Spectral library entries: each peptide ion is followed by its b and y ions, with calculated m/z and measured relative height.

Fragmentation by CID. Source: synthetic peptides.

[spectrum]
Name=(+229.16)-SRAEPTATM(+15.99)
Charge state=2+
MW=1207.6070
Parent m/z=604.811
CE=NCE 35
m/z  相対強度  帰属
337.195  14  b4^2
471.764  43  b7^2
522.288  100  b8^2
536.238  43  y5
673.383  57  b4
942.521  29  b7
1043.568  14  b8

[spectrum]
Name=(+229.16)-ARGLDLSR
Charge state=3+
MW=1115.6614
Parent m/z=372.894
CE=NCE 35
m/z  相対強度  帰属
131.579  10  y2^2
175.119  70  y1
229.158  100  b2^2
257.669  30  b3^2
262.151  40  y2
301.207  30  b1
314.211  30  b4^2
375.235  20  y3
428.266  60  b6^2
457.308  20  b2
471.782  100  b7^2
490.262  100  y4
603.346  10  y5
660.367  20  y6

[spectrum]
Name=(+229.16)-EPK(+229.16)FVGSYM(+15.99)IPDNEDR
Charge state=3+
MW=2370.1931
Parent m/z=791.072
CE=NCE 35
m/z  相対強度  帰属
290.146  17  y2
359.213  17  b1
480.800  33  b4^2
530.334  50  b5^2
533.231  100  y4
602.361  33  b7^2
683.892  50  b8^2
745.311  67  y6
757.410  83  b9^2
813.523  50  b3
919.992  50  b12^2
1007.001  67  y15^2
1041.535  33  b14^2
1099.048  67  b15^2

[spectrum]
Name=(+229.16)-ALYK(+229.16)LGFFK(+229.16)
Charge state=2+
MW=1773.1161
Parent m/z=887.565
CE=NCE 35
m/z  相対強度  帰属
301.207  19  b1
376.276  39  y1
414.291  27  b2
467.810  8  b4^2
523.344  29  y2
524.352  10  b5^2
552.863  8  b6^2
577.355  18  b3
599.392  16  y6^2
626.397  13  b7^2
670.413  27  y3
680.923  38  y7^2
699.931  25  b8^2
727.434  100  y4
737.465  44  y8^2
840.518  76  y5
934.613  75  b4
1047.697  59  b5
1104.718  23  b6
1197.776  42  y6
1251.786  35  b7
1360.839  34  y7
1398.855  29  b8
1473.923  18  y8

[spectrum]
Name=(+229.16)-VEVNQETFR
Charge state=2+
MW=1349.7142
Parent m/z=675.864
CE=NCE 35
m/z  相対強度  帰属
322.187  6  y2
329.239  48  b1
340.672  2  y5^2
397.693  2  y6^2
423.235  61  y3
447.227  5  y7^2
458.281  97  b2
511.749  3  y8^2
552.278  14  y4
557.350  52  b3
671.393  5  b4
680.336  3  y5
794.379  34  y6
799.451  43  b5
893.448  84  y7
928.494  97  b6
1022.490  100  y8
1029.541  38  b7
1176.610  28  b8

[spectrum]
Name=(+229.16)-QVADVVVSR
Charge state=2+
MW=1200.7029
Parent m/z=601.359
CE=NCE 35
m/z  相対強度  帰属
175.119  3  y1
230.648  13  y4^2
262.151  2  y2
358.229  24  b1
361.219  2  y3
457.297  17  b2
460.288  3  y4
528.334  9  b3
559.356  100  y5
643.361  95  b4
674.383  5  y6
742.430  20  b5
745.420  16  y7
841.498  23  b6
844.489  23  y8
940.567  13  b7
1027.599  13  b8

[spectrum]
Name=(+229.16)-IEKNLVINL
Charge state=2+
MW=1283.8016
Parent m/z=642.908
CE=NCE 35
m/z  相対強度  帰属
246.145  19  y2
343.254  3  b1
357.721  5  b4^2
359.229  24  y3
407.263  6  y7^2
414.263  5  b5^2
458.297  4  y4
463.797  33  b6^2
471.785  6  y8^2
472.297  3  b2
520.339  43  b7^2
571.381  7  y5
577.361  100  b8^2
600.392  15  b3
685.424  3  y6
714.435  7  b4
813.519  5  y7
827.519  15  b5
926.587  74  b6
942.562  2  y8
1039.671  48  b7

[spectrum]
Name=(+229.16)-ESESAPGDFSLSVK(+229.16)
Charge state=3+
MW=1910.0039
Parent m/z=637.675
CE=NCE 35
m/z  相対強度  帰属
359.213  2  b1
376.276  100  y1
446.245  2  b2
455.284  2  y6^2
475.344  40  y2
512.797  1  y7^2
562.376  58  y3
575.287  25  b3
589.835  25  y9^2
625.353  6  y10^2
662.319  6  b4
668.869  1  y11^2
675.460  33  y4
733.357  42  b5
762.492  5  y5
776.906  4  y13^2
909.561  1  y6
1002.458  5  b8
1149.526  2  b9
1236.558  2  b10